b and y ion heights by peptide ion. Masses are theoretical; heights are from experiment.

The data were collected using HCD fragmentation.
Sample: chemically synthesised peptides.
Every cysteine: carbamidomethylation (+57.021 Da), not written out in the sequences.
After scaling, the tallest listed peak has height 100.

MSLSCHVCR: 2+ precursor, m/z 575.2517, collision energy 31
[
[175.119, 28%] (y1)
[219.080, 15%] (b2)
[335.150, 25%] (y2)
[366.157, 11%] (y5++)
[409.673, 50%] (y6++)
[434.218, 14%] (y3)
[466.215, 62%] (y7++)
[509.731, 71%] (y8++)
[571.277, 36%] (y4)
[731.308, 59%] (y5)
[818.340, 100%] (y6)
[931.424, 35%] (y7)
[1018.456, 41%] (y8)
]

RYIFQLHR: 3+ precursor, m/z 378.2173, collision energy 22
[
[156.593, 8%] (y2++)
[175.119, 25%] (y1)
[213.135, 13%] (y3++)
[277.164, 4%] (y4++)
[290.666, 7%] (b4++)
[312.178, 62%] (y2)
[320.172, 12%] (b2)
[350.698, 12%] (y5++)
[354.695, 6%] (b5++)
[425.262, 83%] (y3)
[433.256, 100%] (b3)
[488.772, 5%] (y7++)
[553.320, 36%] (y4)
[580.324, 74%] (b4)
[700.389, 7%] (y5)
[708.383, 35%] (b5)
[821.467, 5%] (b6)
]

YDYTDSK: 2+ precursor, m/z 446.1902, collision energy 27
[
[147.113, 7%] (y1)
[234.145, 54%] (y2)
[279.098, 45%] (b2)
[307.145, 2%] (y5++)
[349.172, 17%] (y3)
[442.161, 2%] (b3)
[450.219, 30%] (y4)
[543.209, 1%] (b4)
[613.283, 100%] (y5)
[658.235, 1%] (b5)
[728.310, 94%] (y6)
]

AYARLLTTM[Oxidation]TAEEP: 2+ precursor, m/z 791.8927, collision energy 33
[
[116.071, 100%] (y1)
[235.108, 8%] (b2)
[245.113, 7%] (y2)
[462.246, 15%] (b4)
[519.276, 8%] (b9++)
[569.800, 10%] (b10++)
[575.330, 12%] (b5)
[605.318, 4%] (b11++)
[669.840, 4%] (b12++)
[688.414, 73%] (b6)
[789.462, 35%] (b7)
[890.509, 30%] (b8)
[1037.545, 28%] (b9)
[1138.593, 17%] (b10)
[1209.630, 19%] (b11)
[1338.672, 34%] (b12)
[1467.715, 21%] (b13)
]

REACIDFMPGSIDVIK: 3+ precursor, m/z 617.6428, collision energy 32
[
[147.113, 11%] (y1)
[259.113, 2%] (b4++)
[260.197, 6%] (y2)
[286.151, 1%] (b2)
[315.655, 2%] (b5++)
[357.188, 2%] (b3)
[359.265, 5%] (y3)
[373.169, 8%] (b6++)
[414.745, 57%] (y8++)
[446.703, 1%] (b7++)
[474.292, 5%] (y4)
[480.265, 2%] (y9++)
[517.219, 20%] (b4)
[587.376, 2%] (y5)
[630.303, 5%] (b5)
[674.408, 7%] (y6)
[731.430, 20%] (y7)
[745.330, 100%] (b6)
[828.483, 99%] (y8)
[892.398, 69%] (b7)
[959.523, 4%] (y9)
[1023.439, 25%] (b8)
[1106.591, 2%] (y10)
[1221.618, 1%] (y11)
]

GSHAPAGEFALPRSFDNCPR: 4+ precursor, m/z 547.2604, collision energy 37
[
[175.119, 8%] (y1)
[261.127, 5%] (b6++)
[272.172, 11%] (y2)
[282.120, 21%] (b3)
[353.157, 35%] (b4)
[354.159, 12%] (b8++)
[427.693, 5%] (b9++)
[432.202, 5%] (y3)
[450.210, 4%] (b5)
[521.247, 10%] (b6)
[526.241, 4%] (y8++)
[546.245, 45%] (y4)
[574.767, 100%] (y9++)
[578.268, 17%] (b7)
[631.309, 50%] (y10++)
[666.828, 99%] (y11++)
[707.311, 30%] (b8)
[740.362, 57%] (y12++)
[804.883, 4%] (y13++)
[833.394, 4%] (y14++)
[854.379, 8%] (b9)
[895.373, 11%] (y7)
[925.416, 8%] (b10)
]